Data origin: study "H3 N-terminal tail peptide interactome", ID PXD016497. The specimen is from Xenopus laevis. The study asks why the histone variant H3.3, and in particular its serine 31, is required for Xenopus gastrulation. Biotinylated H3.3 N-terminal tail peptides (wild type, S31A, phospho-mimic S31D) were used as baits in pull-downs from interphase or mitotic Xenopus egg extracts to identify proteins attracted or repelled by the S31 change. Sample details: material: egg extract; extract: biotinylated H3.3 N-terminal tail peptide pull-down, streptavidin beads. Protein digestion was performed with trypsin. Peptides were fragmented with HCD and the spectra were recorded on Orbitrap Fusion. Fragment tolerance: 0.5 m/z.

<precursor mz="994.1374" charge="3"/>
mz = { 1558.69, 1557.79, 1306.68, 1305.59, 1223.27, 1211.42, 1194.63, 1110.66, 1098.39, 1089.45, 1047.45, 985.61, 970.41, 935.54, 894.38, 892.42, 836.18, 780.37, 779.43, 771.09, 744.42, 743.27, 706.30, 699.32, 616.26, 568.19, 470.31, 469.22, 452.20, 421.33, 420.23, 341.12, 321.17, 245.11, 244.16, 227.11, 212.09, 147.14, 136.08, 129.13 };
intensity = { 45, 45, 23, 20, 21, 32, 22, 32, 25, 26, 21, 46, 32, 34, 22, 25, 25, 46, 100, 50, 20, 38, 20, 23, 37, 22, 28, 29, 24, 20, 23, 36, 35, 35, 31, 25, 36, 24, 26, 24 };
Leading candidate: LEGDDVNPENQVIPNEQTENEPVVSSK, 90%
Calculated mass: 2979.3945 Da
Mass error: -1.4 ppm
Share of listed intensity explained: 43%
Bonds covered: 9 of 26
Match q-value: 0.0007
From protein: ubiquitinyl hydrolase 1 (usp9x.L, A0A8J0UHL7)
Protein positions: 1831-1857
Species: Xenopus laevis
Precursor neutral mass: 2979.390 Da
Stretches of unproven order: L1-N7, P8-Q11, P14-Q17, T18-E21, P22-V23
Ion assignments: y1-H2O+ (129.13), y1+ (147.14), y3+ (321.17), y4+ (420.23), y6+ (616.26), b7+ (743.27), b7+ isotope (744.42), y14++ (779.43), y15++ (836.18), y9-H2O+ (970.41), y10+ (1089.45), y20-H2O++ (1110.66), b11+ (1211.42), y14+ (1557.79), y14+ isotope (1558.69)